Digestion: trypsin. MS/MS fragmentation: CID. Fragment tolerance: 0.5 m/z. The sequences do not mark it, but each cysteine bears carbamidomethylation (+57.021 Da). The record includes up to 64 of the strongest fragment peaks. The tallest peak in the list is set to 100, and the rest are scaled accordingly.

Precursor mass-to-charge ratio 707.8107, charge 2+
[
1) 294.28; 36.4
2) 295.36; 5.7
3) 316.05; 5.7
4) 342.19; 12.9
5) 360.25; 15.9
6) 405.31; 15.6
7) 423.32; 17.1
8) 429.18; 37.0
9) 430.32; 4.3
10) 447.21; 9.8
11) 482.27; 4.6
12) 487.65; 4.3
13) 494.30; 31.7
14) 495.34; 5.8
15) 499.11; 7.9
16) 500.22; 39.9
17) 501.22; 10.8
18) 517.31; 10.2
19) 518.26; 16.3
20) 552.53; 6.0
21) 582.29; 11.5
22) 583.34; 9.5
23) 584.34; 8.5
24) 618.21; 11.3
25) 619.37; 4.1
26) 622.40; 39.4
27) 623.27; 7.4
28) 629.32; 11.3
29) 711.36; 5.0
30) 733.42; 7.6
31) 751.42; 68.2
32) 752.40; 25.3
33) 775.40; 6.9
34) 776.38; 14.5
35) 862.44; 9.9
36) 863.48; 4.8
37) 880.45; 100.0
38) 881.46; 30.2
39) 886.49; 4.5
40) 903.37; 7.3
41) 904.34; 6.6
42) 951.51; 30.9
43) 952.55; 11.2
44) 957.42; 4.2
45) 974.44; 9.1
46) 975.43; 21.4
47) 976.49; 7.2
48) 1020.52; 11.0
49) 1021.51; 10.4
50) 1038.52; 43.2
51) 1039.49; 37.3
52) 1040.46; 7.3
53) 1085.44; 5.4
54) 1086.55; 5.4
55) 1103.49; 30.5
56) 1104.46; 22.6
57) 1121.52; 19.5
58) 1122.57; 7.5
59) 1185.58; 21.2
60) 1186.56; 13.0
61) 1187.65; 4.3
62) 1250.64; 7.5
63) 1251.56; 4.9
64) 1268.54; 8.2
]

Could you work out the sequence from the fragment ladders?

Precursor record: m/z 707.8107 | charge 2+ | neutral mass 1413.607 Da.

y ladder as read from the C-terminus, with water plus a proton (19.018) as the base:
y2 294.28: +275.26 = a gap consistent with C(+57.02) + D, or F + K/Q, or K/Q + M(+15.99)
y3 423.32: +129.04 = E
y4 494.30: +70.98 = A
y5 622.40: +128.10 = K/Q
y6 751.42: +129.02 = E
y7 880.45: +129.03 = E
y8 951.51: +71.06 = A
y9 1038.52: +87.01 = S
y10 1185.58: +147.06 = maybe F, or M(+15.99)
Mass difference, last y ion to MH+: 229.03 = a gap consistent with D + N, or K/Q + T

b ions: N-terminus first, starting mass one proton (1.007):
b ion 1121.52: +1120.51 = a stretch that the mass alone does not identify
b ion 1268.54: +147.02 = F
Delta (MH+ - H2O - last b): 128.06 = K/Q

Sequence with mass gaps: [229.03][147.06]SAEE(K/Q)AEF(K/Q).

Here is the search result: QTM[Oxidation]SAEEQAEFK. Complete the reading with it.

QT accounts for the 229.03 gap (calc. 229.106).
M[Oxidation] accounts for the 147.06 gap (calc. 147.035).
The peptide's calculated mass is 1413.608 Da.

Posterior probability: 0.99
Matched peaks: 294.28 (y2); 360.25 (b3-NH3); 405.31 (y3-H2O); 423.32 (y3); 447.21 (b4-NH3); 494.30 (y4); 495.34 (y4 13C); 517.31 (b5-H2O); 518.26 (b5-NH3); 622.40 (y5); 623.27 (y5 13C); 733.42 (y6-H2O); 751.42 (y6); 752.40 (y6 13C); 775.40 (b7-H2O); 776.38 (b7-NH3); 862.44 (y7-H2O); 880.45 (y7); 881.46 (y7 13C); 903.37 (b8-H2O); 951.51 (y8); 952.55 (y8 13C); 974.44 (b9-H2O); 975.43 (b9-NH3); 976.49 (b9-NH3 13C); 1020.52 (y9-H2O); 1038.52 (y9); 1103.49 (b10-H2O); 1121.52 (b10); 1122.57 (b10 13C); 1185.58 (y10); 1186.56 (y10 13C); 1250.64 (b11-H2O); 1268.54 (b11)